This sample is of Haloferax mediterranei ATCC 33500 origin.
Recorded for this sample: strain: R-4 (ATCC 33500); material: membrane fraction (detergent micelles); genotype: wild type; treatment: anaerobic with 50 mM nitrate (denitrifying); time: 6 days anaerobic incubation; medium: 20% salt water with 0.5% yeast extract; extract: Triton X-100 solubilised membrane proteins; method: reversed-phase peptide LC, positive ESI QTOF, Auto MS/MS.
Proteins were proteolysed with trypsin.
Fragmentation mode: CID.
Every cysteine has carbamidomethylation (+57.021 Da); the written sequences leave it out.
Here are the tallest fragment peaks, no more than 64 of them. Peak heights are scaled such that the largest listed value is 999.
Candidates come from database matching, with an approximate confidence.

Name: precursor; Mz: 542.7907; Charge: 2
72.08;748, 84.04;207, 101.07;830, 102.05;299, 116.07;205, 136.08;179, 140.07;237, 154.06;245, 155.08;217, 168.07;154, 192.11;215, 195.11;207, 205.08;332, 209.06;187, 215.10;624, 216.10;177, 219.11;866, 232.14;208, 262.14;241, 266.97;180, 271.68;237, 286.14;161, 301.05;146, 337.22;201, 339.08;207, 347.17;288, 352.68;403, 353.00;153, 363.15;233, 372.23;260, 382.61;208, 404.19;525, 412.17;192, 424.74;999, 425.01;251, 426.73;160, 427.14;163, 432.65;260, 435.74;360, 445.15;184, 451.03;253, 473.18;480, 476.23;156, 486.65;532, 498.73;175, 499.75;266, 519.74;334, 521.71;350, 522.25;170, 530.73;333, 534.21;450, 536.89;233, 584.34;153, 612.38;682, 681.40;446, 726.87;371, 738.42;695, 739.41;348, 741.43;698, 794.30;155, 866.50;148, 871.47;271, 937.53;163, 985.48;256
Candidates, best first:
1. FAQGPPIAQR [high]
PTMs: none
Chemical formula: C49H77N15O13
Calculated mass: 1083.5825 Da
Intensity explained: 21%
Bonds covered: 5 of 9
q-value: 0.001
Protein: enoyl-CoA hydratase (fadB, I3R8E2)
Organism: Haloferax mediterranei
Order taken from the database: P6-R10
Peak identities: 584.34 -> y5, 681.40 -> y6 +P, 738.42 -> y7 +G, 866.50 -> y8 +Q, 937.53 -> y9 +A, 219.11 -> b2 +FA, 347.17 -> b3 +Q, 404.19 -> b4 +G, 84.04 -> imm Q-NH3, 101.07 -> imm Q